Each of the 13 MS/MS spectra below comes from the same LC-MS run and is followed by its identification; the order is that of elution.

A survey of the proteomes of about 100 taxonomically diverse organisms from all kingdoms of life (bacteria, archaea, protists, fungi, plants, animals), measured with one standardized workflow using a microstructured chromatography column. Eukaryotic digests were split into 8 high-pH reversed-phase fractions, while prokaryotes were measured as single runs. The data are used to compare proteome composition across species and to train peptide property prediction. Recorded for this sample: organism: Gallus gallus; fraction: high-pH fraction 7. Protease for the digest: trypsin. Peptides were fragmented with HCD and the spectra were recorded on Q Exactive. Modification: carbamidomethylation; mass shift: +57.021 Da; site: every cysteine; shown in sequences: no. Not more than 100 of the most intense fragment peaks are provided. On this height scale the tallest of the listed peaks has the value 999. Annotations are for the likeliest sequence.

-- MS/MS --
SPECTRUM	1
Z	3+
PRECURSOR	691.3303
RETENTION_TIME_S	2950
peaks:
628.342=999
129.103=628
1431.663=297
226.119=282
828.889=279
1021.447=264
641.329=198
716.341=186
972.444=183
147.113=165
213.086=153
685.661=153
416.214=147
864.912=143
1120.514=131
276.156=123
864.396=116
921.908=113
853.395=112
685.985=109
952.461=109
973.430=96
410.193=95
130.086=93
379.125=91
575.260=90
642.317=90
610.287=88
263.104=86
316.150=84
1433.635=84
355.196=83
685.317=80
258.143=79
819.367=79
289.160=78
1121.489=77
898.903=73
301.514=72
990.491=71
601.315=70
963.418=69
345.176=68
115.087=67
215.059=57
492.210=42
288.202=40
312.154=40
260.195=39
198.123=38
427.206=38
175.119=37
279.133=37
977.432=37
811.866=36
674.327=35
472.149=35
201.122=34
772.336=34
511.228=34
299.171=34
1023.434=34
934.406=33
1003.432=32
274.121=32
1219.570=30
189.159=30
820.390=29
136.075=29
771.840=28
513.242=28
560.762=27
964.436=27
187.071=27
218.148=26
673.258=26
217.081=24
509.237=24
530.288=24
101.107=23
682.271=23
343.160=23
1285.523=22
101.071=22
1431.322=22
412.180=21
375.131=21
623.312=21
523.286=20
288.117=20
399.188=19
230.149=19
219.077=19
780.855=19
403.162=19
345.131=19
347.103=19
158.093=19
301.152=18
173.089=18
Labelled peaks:
- y1, 147.113
- y2, 276.156
- y6++, 410.193
- y7, 934.406
- y8, 1021.447
- y8++, 511.228
- y9, 1120.514
- y9++, 560.762
- y10, 1219.570
- y10++, 610.287
- y12, 1431.663
- y12++, 716.341
- y14++, 828.889
- y15++, 864.396
- y16++, 921.908
- y17++, 972.444
- b2, 230.149
- b3, 345.176
- b3++, 173.089
- b4, 416.214
- b6, 641.329
- b8, 853.395
- b8++, 427.206
- b9, 952.461
- b16++, 898.903
- y1-H2O, 129.103
- y1-NH3, 130.086
- y2-H2O, 258.143
- y8-H2O, 1003.432
- y13-NH3++, 771.840
- y14-NH3++, 820.390
- b4-NH3, 399.188
- b6-H2O, 623.312
- a1, 101.107
- precursor-H2O+++, 685.317
- precursor-NH3+++, 685.661
- int DA, 187.071
- int PQ-CO, 198.123
- int PD, 213.086
- int TD, 217.081
- int PQ, 226.119
- int TDA, 288.117
- int PDV, 312.154
- int DAPQ, 412.180
- Imm-Q, 101.071
- y13-NH3++ iso1, 772.336
First choice: KTDAPQPDVVSDEREEEK
Confidence: very high
Runners-up: -

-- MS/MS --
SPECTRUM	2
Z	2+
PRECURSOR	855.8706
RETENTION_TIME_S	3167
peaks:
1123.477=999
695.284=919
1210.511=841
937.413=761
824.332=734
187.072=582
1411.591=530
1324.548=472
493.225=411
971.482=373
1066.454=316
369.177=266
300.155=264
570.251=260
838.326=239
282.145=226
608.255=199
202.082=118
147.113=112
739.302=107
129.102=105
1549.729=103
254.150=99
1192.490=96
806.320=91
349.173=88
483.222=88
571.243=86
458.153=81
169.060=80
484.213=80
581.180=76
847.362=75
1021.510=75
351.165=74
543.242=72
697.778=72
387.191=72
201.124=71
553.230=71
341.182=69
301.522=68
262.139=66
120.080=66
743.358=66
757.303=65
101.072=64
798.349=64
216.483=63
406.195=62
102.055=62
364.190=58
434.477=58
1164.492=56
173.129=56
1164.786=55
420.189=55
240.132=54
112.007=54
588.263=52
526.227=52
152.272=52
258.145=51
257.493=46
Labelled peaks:
- y1, 147.113
- y2, 262.139
- y3, 349.173
- y4, 406.195
- y5, 493.225
- y6, 608.255
- y7, 695.284
- y8, 824.332
- y9, 937.413
- y10, 1066.454
- y11, 1123.477
- y12, 1210.511
- y13, 1324.548
- y14, 1411.591
- b2, 187.072
- b3, 300.155
- b4, 387.191
- b6, 588.263
- y1-H2O, 129.102
- y8-H2O, 806.320
- y11-H2O++, 553.230
- y12-H2O, 1192.490
- y14-NH3++, 697.778
- b2-H2O, 169.060
- b3-H2O, 282.145
- b4-H2O, 369.177
- b5-H2O, 483.222
- b6-H2O, 570.251
- b6-NH3, 571.243
- b8-NH3, 757.303
- a1, 102.055
- precursor-NH3++, 847.362
- int LS-CO, 173.129
- int LS, 201.124
- int SN, 202.082
- int GLS-H2O, 240.132
- int GLS, 258.145
First choice: EGLSNSGELESDSGSDK
Confidence: very high
Runners-up: -

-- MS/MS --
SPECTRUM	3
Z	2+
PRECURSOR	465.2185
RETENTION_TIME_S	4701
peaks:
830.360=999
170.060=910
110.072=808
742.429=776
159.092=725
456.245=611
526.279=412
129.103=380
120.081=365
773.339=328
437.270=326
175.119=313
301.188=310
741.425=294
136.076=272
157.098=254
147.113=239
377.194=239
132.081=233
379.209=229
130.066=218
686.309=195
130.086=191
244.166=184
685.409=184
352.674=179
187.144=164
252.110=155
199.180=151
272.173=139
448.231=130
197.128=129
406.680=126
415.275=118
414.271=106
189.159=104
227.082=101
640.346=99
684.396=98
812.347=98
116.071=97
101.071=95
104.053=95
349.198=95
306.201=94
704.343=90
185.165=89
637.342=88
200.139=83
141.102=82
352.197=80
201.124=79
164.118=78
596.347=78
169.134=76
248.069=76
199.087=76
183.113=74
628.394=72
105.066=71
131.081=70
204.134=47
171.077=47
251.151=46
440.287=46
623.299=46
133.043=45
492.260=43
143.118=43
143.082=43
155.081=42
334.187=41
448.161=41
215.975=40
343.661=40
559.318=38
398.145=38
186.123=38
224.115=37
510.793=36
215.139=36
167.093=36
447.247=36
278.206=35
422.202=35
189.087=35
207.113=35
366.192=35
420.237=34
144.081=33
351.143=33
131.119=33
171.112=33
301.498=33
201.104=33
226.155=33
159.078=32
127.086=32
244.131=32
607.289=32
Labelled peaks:
- y1, 175.119
- y3, 379.209
- y4, 526.279
- y5, 686.309
- y5++, 343.661
- y6, 773.339
- y7, 830.360
- b2, 157.098
- b3, 244.131
- y7-H2O, 812.347
- y7-H2O++, 406.680
- a2, 129.103
- Imm-F, 120.081
- Imm-C(cam), 133.043
First choice: VGSCFGFR
Confidence: very high
Runners-up: -

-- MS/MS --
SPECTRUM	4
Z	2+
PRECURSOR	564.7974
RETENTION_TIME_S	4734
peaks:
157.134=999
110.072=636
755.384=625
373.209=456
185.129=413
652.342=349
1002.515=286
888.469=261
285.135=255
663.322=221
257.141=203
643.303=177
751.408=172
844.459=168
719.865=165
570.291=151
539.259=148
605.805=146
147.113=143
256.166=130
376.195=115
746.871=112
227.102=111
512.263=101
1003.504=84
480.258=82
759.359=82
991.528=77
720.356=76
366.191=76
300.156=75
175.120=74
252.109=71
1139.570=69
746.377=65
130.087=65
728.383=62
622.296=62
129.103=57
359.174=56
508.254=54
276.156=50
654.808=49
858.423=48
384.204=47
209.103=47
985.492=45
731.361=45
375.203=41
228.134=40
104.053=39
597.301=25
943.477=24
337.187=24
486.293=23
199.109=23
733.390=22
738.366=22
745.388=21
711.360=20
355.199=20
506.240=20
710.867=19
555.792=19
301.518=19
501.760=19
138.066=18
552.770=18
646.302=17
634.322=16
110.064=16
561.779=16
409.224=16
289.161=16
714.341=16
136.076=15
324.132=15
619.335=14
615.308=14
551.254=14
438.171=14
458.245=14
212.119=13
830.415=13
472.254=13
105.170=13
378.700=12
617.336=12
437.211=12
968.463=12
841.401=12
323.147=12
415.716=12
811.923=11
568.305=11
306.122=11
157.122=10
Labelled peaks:
- y1, 147.113
- y2, 276.156
- y3, 373.209
- y4, 486.293
- y5, 617.336
- y6, 745.388
- y7, 844.459
- y8, 991.528
- b2, 285.135
- b3, 384.204
- b4, 512.263
- b5, 643.303
- b6++, 378.700
- y1-H2O, 129.103
- y1-NH3, 130.087
- y3-H2O, 355.199
- b3-H2O, 366.191
- a2, 257.141
- a5, 615.308
- precursor-H2O++, 555.792
- int VQM, 359.174
- int FVQ, 375.203
- Imm-M, 104.053
- Imm-H, 110.072
First choice: HFVQMLPEK
Confidence: very high
Runners-up: -

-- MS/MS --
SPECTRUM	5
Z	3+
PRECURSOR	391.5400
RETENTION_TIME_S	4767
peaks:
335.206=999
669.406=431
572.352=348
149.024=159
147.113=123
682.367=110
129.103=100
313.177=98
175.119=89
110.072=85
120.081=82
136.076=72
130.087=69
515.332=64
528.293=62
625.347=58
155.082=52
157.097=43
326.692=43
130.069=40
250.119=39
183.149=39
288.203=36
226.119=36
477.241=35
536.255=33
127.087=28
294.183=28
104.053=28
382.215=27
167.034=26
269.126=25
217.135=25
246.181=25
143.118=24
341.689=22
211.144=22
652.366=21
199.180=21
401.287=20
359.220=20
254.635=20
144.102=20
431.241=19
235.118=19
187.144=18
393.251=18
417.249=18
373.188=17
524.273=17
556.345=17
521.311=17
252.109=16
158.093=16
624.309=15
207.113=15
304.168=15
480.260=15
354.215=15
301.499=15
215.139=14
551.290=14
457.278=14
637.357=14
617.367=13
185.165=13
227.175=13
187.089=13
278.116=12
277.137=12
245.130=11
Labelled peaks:
- y1, 147.113
- y2, 246.181
- y4, 524.273
- y5, 637.357
- y10++, 551.290
- b6, 536.255
- y1-H2O, 129.103
- y1-NH3, 130.087
- a3, 158.093
- Imm-H, 110.072
- Imm-Y, 136.076
First choice: AGGHNVLDYVK
Confidence: high
Runners-up: -

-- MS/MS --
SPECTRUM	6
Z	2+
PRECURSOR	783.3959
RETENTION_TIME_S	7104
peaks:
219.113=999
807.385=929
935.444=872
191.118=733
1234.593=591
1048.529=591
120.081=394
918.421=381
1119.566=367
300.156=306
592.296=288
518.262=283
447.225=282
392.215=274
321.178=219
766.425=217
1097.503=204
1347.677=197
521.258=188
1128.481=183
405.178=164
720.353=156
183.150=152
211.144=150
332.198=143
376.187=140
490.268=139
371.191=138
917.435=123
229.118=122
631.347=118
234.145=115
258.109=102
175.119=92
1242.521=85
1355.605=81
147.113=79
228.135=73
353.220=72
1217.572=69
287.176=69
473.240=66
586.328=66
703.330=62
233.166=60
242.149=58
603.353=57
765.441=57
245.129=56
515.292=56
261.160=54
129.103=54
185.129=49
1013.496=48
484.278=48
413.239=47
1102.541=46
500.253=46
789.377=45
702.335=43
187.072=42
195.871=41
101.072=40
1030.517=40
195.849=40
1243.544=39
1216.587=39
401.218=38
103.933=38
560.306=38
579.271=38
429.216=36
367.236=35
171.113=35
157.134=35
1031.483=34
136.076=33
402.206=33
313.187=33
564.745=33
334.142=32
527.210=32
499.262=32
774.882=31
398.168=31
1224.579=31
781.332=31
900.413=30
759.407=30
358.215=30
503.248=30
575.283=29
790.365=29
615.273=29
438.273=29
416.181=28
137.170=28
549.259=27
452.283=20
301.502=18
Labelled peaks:
- y1, 147.113
- y2, 234.145
- y3, 321.178
- y4, 392.215
- y5, 521.258
- y6, 592.296
- y7, 720.353
- y8, 807.385
- y9, 935.444
- y10, 1048.529
- y11, 1119.566
- y12, 1234.593
- y13, 1347.677
- b2, 219.113
- b3, 332.198
- b4, 447.225
- b5, 518.262
- b6, 631.347
- b7, 759.407
- y1-H2O, 129.103
- y5-H2O, 503.248
- y7-NH3, 703.330
- y8-H2O, 789.377
- y8-NH3, 790.365
- y9-H2O, 917.435
- y9-NH3, 918.421
- y10-H2O, 1030.517
- y11-NH3, 1102.541
- y12-H2O, 1216.587
- y12-NH3, 1217.572
- b4-H2O, 429.216
- b5-H2O, 500.253
- a2, 191.118
- a5, 490.268
- a6, 603.353
- precursor-NH3++, 774.882
- int AL-CO, 157.134
- int AL, 185.129
- int DA, 187.072
- int LD, 229.118
- int FL-CO, 233.166
- int LQ, 242.149
- int FL, 261.160
- int LDA, 300.156
- int ALQ, 313.187
- int FLD, 376.187
- int LDAL, 413.239
- int SQAE, 416.181
- Imm-Q, 101.072
- Imm-F, 120.081
First choice: AFLDALQSQAEASSK
Confidence: very high
Runners-up: -

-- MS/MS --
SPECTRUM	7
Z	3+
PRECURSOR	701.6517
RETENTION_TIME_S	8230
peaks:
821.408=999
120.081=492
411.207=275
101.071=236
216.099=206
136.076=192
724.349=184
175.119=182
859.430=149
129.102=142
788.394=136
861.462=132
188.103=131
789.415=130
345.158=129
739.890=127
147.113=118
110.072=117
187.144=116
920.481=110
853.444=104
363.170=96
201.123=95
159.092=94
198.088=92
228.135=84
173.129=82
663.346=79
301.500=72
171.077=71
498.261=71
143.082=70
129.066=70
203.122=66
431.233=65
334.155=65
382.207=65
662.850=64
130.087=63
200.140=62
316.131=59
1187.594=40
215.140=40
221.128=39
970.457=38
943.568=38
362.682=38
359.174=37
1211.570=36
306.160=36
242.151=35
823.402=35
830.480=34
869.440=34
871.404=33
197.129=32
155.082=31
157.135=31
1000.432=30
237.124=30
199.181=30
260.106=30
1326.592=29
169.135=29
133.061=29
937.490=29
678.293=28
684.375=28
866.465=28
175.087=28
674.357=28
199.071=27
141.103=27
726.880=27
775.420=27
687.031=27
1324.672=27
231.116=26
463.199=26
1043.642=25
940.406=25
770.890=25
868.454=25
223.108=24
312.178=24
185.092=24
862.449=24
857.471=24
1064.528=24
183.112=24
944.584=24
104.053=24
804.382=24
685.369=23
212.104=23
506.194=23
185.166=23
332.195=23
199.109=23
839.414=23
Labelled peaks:
- y1, 175.119
- y2, 312.178
- y3, 498.261
- y5, 724.349
- y5++, 362.682
- y6, 821.408
- y6++, 411.207
- y7, 920.481
- y10, 1211.570
- y11, 1326.592
- b2, 216.099
- b3, 363.170
- b5, 678.293
- y6-NH3, 804.382
- b2-H2O, 198.088
- b2-NH3, 199.071
- b3-H2O, 345.158
- a2, 188.103
- int VP-CO, 169.135
- int VP, 197.129
- int FW-CO, 306.160
- int WE, 316.131
- int FW, 334.155
- int FWE, 463.199
- Imm-M, 104.053
- Imm-H, 110.072
- Imm-F, 120.081
- Imm-W, 159.092
First choice: NTFWEVDGSM(+15.99)VPPEWHR
Confidence: very high
Runners-up: -

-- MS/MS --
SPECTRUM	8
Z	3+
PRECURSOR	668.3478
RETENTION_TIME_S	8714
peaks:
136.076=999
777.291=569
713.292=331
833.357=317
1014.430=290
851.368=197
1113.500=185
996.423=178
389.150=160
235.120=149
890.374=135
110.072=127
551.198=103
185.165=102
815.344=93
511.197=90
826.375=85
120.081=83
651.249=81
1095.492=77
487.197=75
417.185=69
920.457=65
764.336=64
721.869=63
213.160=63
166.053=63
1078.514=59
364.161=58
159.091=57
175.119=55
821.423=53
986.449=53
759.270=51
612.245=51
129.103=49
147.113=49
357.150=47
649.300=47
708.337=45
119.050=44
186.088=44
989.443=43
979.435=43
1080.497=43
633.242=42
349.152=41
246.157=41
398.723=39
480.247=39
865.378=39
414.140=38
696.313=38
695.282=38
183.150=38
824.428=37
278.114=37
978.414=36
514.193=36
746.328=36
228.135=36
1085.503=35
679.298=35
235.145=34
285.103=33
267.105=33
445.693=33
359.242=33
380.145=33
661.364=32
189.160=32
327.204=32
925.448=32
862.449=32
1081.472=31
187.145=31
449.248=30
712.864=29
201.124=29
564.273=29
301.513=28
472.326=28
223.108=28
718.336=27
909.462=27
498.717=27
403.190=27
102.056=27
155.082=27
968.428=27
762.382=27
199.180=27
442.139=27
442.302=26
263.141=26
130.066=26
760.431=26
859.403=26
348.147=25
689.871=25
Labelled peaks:
- y1, 175.119
- y2, 246.157
- y3, 359.242
- y4, 472.326
- y7, 862.449
- y9, 1078.514
- y13++, 721.869
- b2, 213.160
- b3, 327.204
- y13-CH4SO++, 689.871
- y13-H2O++, 712.864
- a2, 185.165
- int NYA, 349.152
- int PGPLD, 480.247
- Imm-Y, 136.076
First choice: VLNYAPGPLDTDM(+15.99)QLLAR
Confidence: very high
Runners-up: -

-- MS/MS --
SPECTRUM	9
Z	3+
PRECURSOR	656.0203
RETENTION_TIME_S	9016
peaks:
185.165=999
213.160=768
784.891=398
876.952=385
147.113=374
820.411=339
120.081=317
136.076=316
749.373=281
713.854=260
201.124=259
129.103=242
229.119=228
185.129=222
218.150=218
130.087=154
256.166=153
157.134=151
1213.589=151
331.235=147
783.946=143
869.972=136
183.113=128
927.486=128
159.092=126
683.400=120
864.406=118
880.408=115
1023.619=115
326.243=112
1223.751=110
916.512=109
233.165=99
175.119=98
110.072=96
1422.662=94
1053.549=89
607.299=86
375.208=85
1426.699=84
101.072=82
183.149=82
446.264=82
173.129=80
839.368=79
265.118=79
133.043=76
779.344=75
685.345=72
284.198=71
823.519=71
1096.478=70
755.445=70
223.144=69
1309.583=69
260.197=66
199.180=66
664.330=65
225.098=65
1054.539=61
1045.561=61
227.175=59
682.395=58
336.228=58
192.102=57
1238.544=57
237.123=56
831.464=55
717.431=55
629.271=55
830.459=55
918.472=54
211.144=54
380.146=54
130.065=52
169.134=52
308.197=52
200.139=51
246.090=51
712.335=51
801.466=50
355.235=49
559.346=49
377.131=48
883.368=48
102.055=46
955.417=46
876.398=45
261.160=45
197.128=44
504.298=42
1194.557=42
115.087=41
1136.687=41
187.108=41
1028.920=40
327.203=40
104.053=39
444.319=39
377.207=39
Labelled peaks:
- y1, 147.113
- y2, 260.197
- y4, 444.319
- y7, 823.519
- y9, 1023.619
- y10, 1136.687
- y11, 1223.751
- y14++, 755.445
- y15++, 783.946
- b2, 229.119
- y1-H2O, 129.103
- y1-NH3, 130.087
- y18-NH3++, 918.472
- a2, 201.124
- Imm-Q, 101.072
- Imm-E, 102.055
- Imm-H, 110.072
First choice: LDGNGGTQSLSLHEIALLK
Confidence: high
Runners-up: -
Another precursor seems to contribute: IVLAAAGGVCHDELLDLAK, 3+, precursor 655.69. Ions: b2 213.160, y2 218.150, b3 326.243, y3 331.235, y4 446.264, y5 559.346, y10 1213.589, y13 1426.699

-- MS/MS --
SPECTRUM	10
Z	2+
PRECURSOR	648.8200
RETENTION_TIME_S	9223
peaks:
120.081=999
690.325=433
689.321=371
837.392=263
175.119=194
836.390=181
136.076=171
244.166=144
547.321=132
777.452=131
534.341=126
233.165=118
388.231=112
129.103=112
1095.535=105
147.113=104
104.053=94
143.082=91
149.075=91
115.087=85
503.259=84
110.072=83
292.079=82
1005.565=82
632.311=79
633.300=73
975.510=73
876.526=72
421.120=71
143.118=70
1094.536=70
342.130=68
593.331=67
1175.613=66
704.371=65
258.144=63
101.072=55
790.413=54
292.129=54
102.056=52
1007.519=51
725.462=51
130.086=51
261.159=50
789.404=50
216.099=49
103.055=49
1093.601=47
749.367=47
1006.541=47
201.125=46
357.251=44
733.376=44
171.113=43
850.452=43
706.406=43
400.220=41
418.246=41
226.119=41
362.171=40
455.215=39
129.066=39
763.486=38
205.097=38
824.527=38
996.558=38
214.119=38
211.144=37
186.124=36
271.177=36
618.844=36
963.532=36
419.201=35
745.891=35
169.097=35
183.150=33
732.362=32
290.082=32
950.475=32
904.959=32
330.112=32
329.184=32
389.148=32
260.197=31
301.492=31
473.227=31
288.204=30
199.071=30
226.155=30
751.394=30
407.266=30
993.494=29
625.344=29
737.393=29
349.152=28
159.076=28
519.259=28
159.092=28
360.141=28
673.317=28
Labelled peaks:
- y1, 147.113
- y2, 260.197
- y3, 407.266
- y5, 593.331
- y7, 777.452
- y8, 876.526
- y9, 1005.565
- b2, 292.079
- b3, 421.120
- y1-H2O, 129.103
- y1-NH3, 130.086
- int CEV, 389.148
- Imm-E, 102.056
- Imm-M, 104.053
- Imm-F, 120.081
First choice: MCEVALGEFLK
Confidence: very high
Runners-up: -
Another precursor seems to contribute: AASGLYQGVSGLFGEDNVR, 3+, precursor 647.32. Ions: b2 143.082, y1 175.119, y3 388.231, b5 400.220, y4 503.259, y6 689.321, y7 836.390

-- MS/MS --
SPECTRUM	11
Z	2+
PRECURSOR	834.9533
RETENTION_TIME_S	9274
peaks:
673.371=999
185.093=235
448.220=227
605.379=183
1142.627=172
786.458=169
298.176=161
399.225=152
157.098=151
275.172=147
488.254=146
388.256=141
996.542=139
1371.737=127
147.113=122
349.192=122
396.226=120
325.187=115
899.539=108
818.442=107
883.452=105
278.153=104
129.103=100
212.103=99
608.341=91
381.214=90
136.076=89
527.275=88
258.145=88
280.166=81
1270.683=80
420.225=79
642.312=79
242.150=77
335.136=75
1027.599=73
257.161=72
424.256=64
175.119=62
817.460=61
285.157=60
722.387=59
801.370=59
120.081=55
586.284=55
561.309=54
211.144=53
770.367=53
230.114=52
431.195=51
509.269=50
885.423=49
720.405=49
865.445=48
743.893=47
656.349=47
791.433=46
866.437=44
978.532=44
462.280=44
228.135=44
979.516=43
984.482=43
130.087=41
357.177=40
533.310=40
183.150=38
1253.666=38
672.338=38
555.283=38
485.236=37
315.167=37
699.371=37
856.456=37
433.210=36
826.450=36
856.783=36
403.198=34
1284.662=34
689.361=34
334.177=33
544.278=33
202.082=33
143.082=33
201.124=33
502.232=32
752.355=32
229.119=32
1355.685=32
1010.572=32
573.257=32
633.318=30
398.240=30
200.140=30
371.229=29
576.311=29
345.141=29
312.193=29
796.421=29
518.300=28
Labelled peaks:
- y1, 147.113
- y2, 278.153
- y3, 349.192
- y4, 462.280
- y5, 576.311
- y6, 673.371
- y7, 786.458
- y8, 899.539
- y9, 1027.599
- y10, 1142.627
- y11, 1270.683
- y12, 1371.737
- y14++, 791.433
- b2, 185.093
- b3, 298.176
- b4, 399.225
- b6, 642.312
- b7, 770.367
- b8, 883.452
- b9, 996.542
- y1-H2O, 129.103
- y1-NH3, 130.087
- y6-NH3, 656.349
- y9-NH3, 1010.572
- y11-NH3, 1253.666
- b3-H2O, 280.166
- b4-H2O, 381.214
- b5-H2O, 509.269
- b7-H2O, 752.355
- b8-H2O, 865.445
- b8-NH3, 866.437
- b9-H2O, 978.532
- b9-NH3, 979.516
- a2, 157.098
- a4, 371.229
- precursor-NH3++, 826.450
- int PL-CO, 183.150
- int NL-CO, 200.140
- int PL, 211.144
- int PN, 212.103
- int NL, 228.135
- int TQ, 230.114
- int QL, 242.150
- int PLT, 312.193
- int IPN, 325.187
- int TQD, 345.141
- int DQL, 357.177
- int PNLA, 396.226
- int QDQL, 485.236
First choice: SPLTQDQLIPNLAMK
Confidence: very high
Runners-up: -
Another precursor seems to contribute: NSLEEIVSFYPPM(+15.99)K, 2+, precursor 835.41. Ions: b2 202.082, b3 315.167, y4 488.254, b5 573.257, y7 885.423, y8 984.482

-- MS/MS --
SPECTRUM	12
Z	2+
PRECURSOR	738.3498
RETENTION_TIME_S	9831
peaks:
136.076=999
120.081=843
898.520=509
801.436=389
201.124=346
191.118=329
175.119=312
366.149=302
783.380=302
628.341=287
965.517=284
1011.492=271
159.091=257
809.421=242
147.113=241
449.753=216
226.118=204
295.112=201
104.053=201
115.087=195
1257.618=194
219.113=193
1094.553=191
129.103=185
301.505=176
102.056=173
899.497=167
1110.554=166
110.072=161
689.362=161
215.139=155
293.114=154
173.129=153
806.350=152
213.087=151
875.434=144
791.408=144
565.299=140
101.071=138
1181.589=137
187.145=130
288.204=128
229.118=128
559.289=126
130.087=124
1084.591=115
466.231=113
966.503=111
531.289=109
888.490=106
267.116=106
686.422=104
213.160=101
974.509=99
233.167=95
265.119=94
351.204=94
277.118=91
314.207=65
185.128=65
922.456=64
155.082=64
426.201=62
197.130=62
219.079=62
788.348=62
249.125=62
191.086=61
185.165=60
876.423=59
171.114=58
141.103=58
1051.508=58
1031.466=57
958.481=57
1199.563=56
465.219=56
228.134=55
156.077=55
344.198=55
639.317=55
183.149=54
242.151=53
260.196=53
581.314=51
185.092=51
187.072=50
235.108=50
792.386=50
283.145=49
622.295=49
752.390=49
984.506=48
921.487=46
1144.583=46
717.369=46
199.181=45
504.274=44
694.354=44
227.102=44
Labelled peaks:
- y1, 175.119
- y7, 783.380
- y9, 1011.492
- y10, 1110.554
- y11, 1181.589
- b2, 295.112
- b3, 366.149
- b4, 465.219
- a2, 267.116
- Imm-E, 102.056
- Imm-M, 104.053
- Imm-F, 120.081
First choice: M(+15.99)FAVIDGFEGFAR
Confidence: high
Runners-up: -

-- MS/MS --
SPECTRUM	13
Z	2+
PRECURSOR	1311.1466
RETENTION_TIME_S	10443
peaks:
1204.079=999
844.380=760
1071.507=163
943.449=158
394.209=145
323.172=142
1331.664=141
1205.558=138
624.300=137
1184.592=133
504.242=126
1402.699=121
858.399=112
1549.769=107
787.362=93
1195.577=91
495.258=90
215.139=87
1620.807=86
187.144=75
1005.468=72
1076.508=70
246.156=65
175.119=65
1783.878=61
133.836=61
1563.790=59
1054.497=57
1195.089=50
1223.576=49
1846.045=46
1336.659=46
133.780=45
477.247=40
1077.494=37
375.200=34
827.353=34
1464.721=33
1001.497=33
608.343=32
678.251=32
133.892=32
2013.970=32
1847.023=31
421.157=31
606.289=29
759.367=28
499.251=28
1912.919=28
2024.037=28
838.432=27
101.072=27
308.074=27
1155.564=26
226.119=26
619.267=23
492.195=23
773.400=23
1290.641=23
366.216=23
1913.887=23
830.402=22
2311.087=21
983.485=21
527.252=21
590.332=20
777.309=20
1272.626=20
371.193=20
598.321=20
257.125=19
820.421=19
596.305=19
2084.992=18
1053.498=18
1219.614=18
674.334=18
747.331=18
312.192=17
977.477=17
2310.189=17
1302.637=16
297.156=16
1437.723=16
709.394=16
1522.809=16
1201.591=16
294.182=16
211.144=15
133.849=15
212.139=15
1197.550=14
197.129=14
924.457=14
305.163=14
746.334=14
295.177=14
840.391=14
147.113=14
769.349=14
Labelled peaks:
- y1, 175.119
- y2, 246.156
- y3, 375.200
- y4, 504.242
- y5, 619.267
- y6, 747.331
- y7, 844.380
- y8, 943.449
- y9, 1071.507
- y10, 1184.592
- y11, 1331.664
- y12, 1402.699
- y13, 1549.769
- y14, 1620.807
- y15, 1783.878
- y16, 1912.919
- y17, 2013.970
- y18, 2084.992
- y20++, 1155.564
- y21++, 1204.079
- b2, 215.139
- b3, 312.192
- b6, 608.343
- b7, 709.394
- b8, 838.432
- b9, 1001.497
- b11, 1219.614
- b12, 1290.641
- b13, 1437.723
- y7-NH3, 827.353
- y9-H2O, 1053.498
- y21-H2O++, 1195.089
- y21-NH3++, 1195.577
- b2-H2O, 197.129
- b3-H2O, 294.182
- b6-H2O, 590.332
- b8-H2O, 820.421
- b9-H2O, 983.485
- b11-H2O, 1201.591
- b12-H2O, 1272.626
- a2, 187.144
- precursor-NH3++, 1302.637
- int LP, 211.144
- int PQ, 226.119
- int PQA, 297.156
- int PPQ, 323.172
- int PPQA, 394.209
- int PPQAT, 495.258
- int PPQATE, 624.300
- Imm-Q, 101.072
First choice: TLPPQATEYAFAFIQVPQDEEAR
Confidence: very high
Runners-up: -